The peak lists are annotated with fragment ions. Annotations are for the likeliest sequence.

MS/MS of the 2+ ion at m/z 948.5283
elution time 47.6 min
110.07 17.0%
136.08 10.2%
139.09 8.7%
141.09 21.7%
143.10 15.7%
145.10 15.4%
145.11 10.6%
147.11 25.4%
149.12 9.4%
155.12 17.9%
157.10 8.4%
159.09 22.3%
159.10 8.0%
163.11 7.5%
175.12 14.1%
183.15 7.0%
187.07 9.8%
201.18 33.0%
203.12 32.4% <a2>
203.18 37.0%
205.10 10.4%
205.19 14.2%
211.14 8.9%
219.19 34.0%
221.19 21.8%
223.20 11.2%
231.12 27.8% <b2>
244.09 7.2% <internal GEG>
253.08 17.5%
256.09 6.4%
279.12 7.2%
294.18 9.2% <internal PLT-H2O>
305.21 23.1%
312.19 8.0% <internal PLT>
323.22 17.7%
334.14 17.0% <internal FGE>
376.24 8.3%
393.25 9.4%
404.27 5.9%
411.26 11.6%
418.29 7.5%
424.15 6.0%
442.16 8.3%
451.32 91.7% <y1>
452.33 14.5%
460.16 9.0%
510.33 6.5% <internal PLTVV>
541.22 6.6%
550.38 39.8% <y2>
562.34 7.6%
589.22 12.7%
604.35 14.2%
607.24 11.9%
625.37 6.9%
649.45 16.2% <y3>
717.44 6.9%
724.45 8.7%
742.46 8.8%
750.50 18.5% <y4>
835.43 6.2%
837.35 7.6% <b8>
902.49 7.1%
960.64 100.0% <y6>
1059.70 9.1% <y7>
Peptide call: VMFGEGTDVPLTVVK[iTRAQ8plex] (prob. 99%)
Mods: an iTRAQ 8-plex tag on K15
Elemental formula: C79[13C]7H142N19[15N]O25S
Monoisotopic mass: 1895.0381 Da
Error: +2.1 ppm
Share of listed intensity explained: 38%
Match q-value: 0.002
Observed mass: 1895.042 Da
Order taken from the database: V1-M2, F3-D8, P10-L11

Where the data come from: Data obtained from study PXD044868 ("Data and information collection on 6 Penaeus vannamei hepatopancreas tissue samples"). Sample from Penaeus vannamei. Experimental condition: material: hepatopancreas; treatment: white spot syndrome virus infection; time: 12 h post infection. The enzyme used for digestion was trypsin. Instrument for these spectra: Q Exactive HF.